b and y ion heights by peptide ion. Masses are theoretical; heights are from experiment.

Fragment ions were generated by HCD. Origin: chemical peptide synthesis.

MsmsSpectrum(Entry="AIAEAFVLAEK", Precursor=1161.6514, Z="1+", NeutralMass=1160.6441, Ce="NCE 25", masses=np.array([185.128, 256.166, 276.155, 347.193, 385.208, 456.245, 460.277, 559.345, 603.314, 702.382, 706.413, 777.451, 815.466, 886.503, 906.493, 977.530, 1015.546]), heights=np.array([0.03, 0.03, 0.02, 0.10, 0.12, 0.22, 0.59, 0.33, 0.60, 1.00, 0.24, 0.19, 0.50, 0.37, 0.07, 0.11, 0.18]), label=["b2", "b3", "y2", "y3", "b4", "b5", "y4", "y5", "b6", "b7", "y6", "y7", "b8", "b9", "y8", "y9", "b10"])

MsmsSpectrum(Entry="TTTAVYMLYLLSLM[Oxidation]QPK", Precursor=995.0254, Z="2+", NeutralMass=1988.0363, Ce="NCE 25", masses=np.array([147.113, 203.103, 244.166, 304.150, 372.224, 375.187, 474.256, 519.260, 632.344, 637.319, 719.376, 832.460, 881.444, 945.544, 1044.507, 1108.607, 1157.591, 1221.691, 1270.675, 1352.732, 1357.707, 1515.795, 1614.863, 1685.901, 1786.948]), heights=np.array([0.01, 0.02, 0.31, 0.04, 0.16, 0.21, 0.20, 0.27, 0.24, 0.12, 1.00, 0.60, 0.15, 0.50, 0.15, 0.82, 0.18, 0.45, 0.14, 0.40, 0.05, 0.66, 0.14, 0.02, 0.02]), label=["y1", "b2", "y2", "b3", "y3", "b4", "b5", "y4", "y5", "b6", "y6", "y7", "b8", "y8", "b9", "y9", "b10", "y10", "b11", "y11", "b12", "y12", "y13", "y14", "y15"])

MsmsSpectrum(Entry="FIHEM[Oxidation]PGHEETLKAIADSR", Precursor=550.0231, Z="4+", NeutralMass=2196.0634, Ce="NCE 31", masses=np.array([175.119, 261.160, 262.151, 281.153, 377.178, 380.719, 398.219, 448.215, 457.241, 483.219, 487.785, 508.599, 527.261, 546.264, 547.740, 552.306, 557.610, 561.299, 600.625, 612.261, 616.828, 632.336, 645.980, 646.311, 662.785, 674.297, 685.357, 713.868, 719.327, 760.431, 762.394, 783.375, 818.893, 828.371, 835.912, 974.563, 1103.605]), heights=np.array([0.04, 0.07, 1.00, 0.03, 0.14, 0.06, 0.14, 0.58, 0.01, 0.04, 0.02, 0.04, 0.05, 0.12, 0.03, 0.03, 0.01, 0.40, 0.01, 0.07, 0.08, 0.53, 0.04, 0.36, 0.14, 0.08, 0.07, 0.02, 0.07, 0.09, 0.13, 0.03, 0.02, 0.01, 0.03, 0.02, 0.01]), label=["y1", "b2", "y2", "y5 2+", "y3", "y7 2+", "b3", "y4", "y12 3+", "b8 2+", "y9 2+", "y14 3+", "b4", "b14 3+", "b9 2+", "y10 2+", "y15 3+", "y5", "y16 3+", "b10 2+", "y11 2+", "y6", "b17 3+", "y17 3+", "b11 2+", "b5", "y12 2+", "y13 2+", "b12 2+", "y7", "y14 2+", "b13 2+", "b14 2+", "b7", "y15 2+", "y9", "y10"])

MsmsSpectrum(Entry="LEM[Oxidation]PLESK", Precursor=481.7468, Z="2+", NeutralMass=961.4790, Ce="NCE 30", masses=np.array([147.113, 234.145, 243.134, 287.166, 360.683, 363.187, 390.169, 425.205, 476.271, 487.222, 573.324, 720.360, 849.402]), heights=np.array([0.05, 0.28, 0.46, 0.05, 0.11, 0.13, 0.16, 0.03, 0.08, 0.09, 1.00, 0.53, 0.20]), label=["y1", "y2", "b2", "y5 2+", "y6 2+", "y3", "b3", "y7 2+", "y4", "b4", "y5", "y6", "y7"])